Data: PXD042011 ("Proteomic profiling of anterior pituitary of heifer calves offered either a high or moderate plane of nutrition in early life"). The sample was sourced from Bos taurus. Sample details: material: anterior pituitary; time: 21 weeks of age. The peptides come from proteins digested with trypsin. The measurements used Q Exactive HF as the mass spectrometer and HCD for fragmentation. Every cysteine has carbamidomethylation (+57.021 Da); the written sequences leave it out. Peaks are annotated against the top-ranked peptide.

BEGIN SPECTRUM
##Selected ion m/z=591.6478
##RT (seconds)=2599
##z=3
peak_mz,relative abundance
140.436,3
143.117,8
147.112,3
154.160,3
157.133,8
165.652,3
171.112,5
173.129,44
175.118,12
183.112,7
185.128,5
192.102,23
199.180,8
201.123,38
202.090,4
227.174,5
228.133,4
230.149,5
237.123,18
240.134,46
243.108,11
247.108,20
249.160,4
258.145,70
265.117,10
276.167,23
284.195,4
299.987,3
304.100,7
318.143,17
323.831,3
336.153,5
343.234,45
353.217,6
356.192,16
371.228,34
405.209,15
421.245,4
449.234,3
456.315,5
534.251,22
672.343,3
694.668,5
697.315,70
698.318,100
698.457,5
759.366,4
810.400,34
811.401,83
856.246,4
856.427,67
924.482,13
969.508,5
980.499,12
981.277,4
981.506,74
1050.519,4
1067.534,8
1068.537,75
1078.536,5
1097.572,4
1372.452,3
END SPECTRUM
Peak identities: 175.118 y1 +R, 672.343 y6, 759.366 y7 +S, 856.427 y8 +P, 969.508 y9 +I, 1097.572 y10 +Q, 265.117 b2 +YT, 336.153 b3 +A, 449.234 b4 +I, 247.108 b2-H2O, 318.143 b3-H2O, 237.123 a2, 421.245 a4
Best candidate: YTAILNQIPSHSSSVR - strong, 90%
Formula: C77H125N23O25
Calculated monoisotopic mass: 1771.9217 Da
Mass error: -0.1 ppm
Matched intensity: 15%
Backbone bonds with an ion: 9 of 15
Neutral mass: 1771.922 Da
Likely also present: ISGLIYEETR (2+, m/z 590.81): 201.123 b2, 258.145 b3, 276.167 y2, 371.228 b4, 405.209 y3, 534.251 y4, 697.315 y5, 810.400 y6, 980.499 y8, 1067.534 y9